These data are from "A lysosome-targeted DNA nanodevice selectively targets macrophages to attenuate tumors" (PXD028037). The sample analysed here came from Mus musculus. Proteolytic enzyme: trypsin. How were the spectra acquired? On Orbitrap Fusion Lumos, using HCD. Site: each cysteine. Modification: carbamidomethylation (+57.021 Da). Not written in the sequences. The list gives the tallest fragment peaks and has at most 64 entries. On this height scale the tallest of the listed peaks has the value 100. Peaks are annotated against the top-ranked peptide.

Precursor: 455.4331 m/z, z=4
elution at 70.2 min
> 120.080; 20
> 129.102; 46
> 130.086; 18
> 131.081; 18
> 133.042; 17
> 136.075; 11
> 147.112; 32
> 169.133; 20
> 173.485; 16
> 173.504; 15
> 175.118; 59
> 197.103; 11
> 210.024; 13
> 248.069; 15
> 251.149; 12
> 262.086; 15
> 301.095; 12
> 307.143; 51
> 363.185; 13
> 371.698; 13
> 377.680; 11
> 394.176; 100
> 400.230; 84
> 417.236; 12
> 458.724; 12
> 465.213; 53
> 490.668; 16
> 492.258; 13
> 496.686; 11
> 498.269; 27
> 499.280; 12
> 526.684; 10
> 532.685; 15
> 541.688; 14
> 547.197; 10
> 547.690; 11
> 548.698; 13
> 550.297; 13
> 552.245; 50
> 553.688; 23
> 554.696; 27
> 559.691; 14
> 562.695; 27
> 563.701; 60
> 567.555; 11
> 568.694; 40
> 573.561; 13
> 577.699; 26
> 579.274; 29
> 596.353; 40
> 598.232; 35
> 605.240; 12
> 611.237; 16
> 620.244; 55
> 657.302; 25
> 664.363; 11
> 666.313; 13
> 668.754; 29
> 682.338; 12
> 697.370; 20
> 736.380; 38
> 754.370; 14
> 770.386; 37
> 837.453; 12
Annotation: 147.112: y1 +K, 307.143: y2 +C, 394.176: y3 +S, 465.213: y4 +A, 552.245: y5 +S, 496.686: y9++, 262.086: b2 +TC, 490.668: b7++, 577.699: b9++ +SS, 129.102: y1-H2O, 130.086: y1-NH3, 568.694: b9-H2O++, 668.754: b11-H2O++, 133.042: imm(C(cam))
Best match: TCEWIHDSSLSASCK with a calcium ion in place of two protons (+37.947 Da); the site is not settled
Reliability: 90%
Precursor neutral mass: 1817.703 Da